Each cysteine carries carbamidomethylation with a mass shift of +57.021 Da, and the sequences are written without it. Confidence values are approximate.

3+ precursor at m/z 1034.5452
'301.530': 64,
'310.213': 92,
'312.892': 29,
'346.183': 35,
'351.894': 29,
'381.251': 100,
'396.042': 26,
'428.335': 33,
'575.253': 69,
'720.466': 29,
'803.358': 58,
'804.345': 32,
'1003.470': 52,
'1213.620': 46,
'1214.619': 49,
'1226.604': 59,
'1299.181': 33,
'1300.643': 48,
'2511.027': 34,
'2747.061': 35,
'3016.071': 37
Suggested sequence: VGLPLVAVATNLAHDGLCSPISILDNDNGR [0.60]
Neutral mass: 3100.614 Da
Peak identities: {"346.183": "y3", "575.253": "y5", "803.358": "y7", "1003.470": "y9", "1213.620": "y11", "1300.643": "y12", "1226.604": "y23^2", "310.213": "internal PLV", "381.251": "internal GLPL", "1214.619": "y11 isotope"}

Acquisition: Sample species: Streptomyces peucetius subsp. caesius. Protein digestion was performed with trypsin. Fragmentation was carried out by HCD, with Q Exactive HF as the instrument.